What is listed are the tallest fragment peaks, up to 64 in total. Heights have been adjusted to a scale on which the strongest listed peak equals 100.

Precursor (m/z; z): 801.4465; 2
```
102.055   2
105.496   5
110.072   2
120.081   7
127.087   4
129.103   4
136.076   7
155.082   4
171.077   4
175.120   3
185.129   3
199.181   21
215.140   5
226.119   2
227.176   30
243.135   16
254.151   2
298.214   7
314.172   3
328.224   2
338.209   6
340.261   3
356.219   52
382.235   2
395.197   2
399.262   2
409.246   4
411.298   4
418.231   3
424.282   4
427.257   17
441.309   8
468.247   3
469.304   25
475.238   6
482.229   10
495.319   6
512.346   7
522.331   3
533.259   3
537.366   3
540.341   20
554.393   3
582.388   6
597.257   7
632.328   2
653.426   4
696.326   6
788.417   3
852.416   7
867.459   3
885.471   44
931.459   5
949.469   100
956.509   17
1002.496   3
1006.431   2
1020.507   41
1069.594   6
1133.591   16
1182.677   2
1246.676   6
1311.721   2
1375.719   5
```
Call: ILELLAPGVVDSM[Oxidation]TK
Confidence in the match: 99%
Calculated mass: 1600.8746 Da
Explained intensity: 85%
Peak labels: y9 (949.469), b3 (356.219), y9-CH4SO (885.471), y10 (1020.507), b2 (227.176), b4 (469.304), a2 (199.181), internal ELLA (427.257), y10-CH4SO (956.509), internal LE (243.135), y11 (1133.591), y4 (482.229), a4 (441.309), y8 (852.416), y5 (597.257), internal LLA (298.214), y9^2+ (475.238), y11-CH4SO (1069.594), y12 (1246.676), y6 (696.326), b5 (582.388), b3-H2O (338.209), internal LE-CO (215.140), y13 (1375.719), y9-H2O (931.459), y1-H2O (129.103), internal PG (155.082), internal PG-CO (127.087), b6 (653.426), a5 (554.393), y5-CH4SO (533.259), internal LA (185.129), y4-CH4SO (418.231), internal PGVVD (468.247), y10-H2O (1002.496), y8-CH4SO (788.417), internal VVD (314.172), imm(E) (102.055), y12-CH4SO (1182.677), y13-CH4SO (1311.721), y3 (395.197), internal PGV (254.151), y6-CH4SO (632.328), a3 (328.224), internal APG (226.119)

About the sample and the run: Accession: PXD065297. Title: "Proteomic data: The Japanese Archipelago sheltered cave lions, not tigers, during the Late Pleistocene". The sample: organism: Panthera tigris; material: bone; setting: modern museum specimen; extract: ammonium bicarbonate extraction, trypsin digestion. Protein cleavage by trypsin. Instrument: Orbitrap Exploris 480 (fragmentation by HCD).